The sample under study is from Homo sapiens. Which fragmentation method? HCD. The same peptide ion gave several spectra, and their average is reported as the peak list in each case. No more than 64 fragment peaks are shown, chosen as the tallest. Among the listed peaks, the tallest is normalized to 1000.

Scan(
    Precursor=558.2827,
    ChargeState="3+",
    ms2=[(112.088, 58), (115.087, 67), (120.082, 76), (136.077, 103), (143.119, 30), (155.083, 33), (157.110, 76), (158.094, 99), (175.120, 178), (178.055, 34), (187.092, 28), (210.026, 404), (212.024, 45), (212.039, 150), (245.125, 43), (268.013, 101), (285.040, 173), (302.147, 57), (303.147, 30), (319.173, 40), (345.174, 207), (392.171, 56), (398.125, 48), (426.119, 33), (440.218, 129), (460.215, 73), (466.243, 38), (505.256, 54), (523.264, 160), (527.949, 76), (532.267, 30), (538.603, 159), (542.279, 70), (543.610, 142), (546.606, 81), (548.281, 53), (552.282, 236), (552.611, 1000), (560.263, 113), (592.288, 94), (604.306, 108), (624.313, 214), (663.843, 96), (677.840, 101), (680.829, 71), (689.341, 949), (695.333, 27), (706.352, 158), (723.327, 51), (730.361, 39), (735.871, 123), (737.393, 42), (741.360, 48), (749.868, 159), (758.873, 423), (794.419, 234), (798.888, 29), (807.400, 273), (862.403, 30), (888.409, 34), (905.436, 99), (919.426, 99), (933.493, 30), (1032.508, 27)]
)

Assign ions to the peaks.
175.120 -> y1 +R, 319.173 -> y3 +GS, 466.243 -> y4 +F, 523.264 -> y5 +G, 624.313 -> y6 +T, 737.393 -> y7 +L, 794.419 -> y8 +G, 680.829 -> y12²⁺, 730.361 -> y13²⁺ +V, 758.873 -> y14²⁺ +G, 560.263 -> b5, 723.327 -> b6 +Y, 440.218 -> b7²⁺ +R, 604.306 -> b11²⁺, 677.840 -> b12²⁺ +F, 706.352 -> b13²⁺ +G, 749.868 -> b14²⁺ +S, 157.110 -> y1-H2O, 158.094 -> y1-NH3, 245.125 -> y2-NH3, 302.147 -> y3-NH3, 505.256 -> y5-H2O, 933.493 -> y9-NH3, 862.403 -> b7-NH3, 919.426 -> b8-NH3, 460.215 -> b8-NH3²⁺, 1032.508 -> b9-NH3, 741.360 -> b14-NH3²⁺, 532.267 -> a5, 695.333 -> a6, 552.282 -> precursor-H2O³⁺, 552.611 -> precursor-NH3³⁺, 112.088 -> R-NH3 immonium, 120.082 -> F immonium, 136.077 -> Y immonium

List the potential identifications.
RGVSC[+57.0215]YRGLTGFGSR
ID confidence: very strong

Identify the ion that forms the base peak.
It is precursor-NH3³⁺ at m/z 552.611: the whole peptide after loss of ammonia.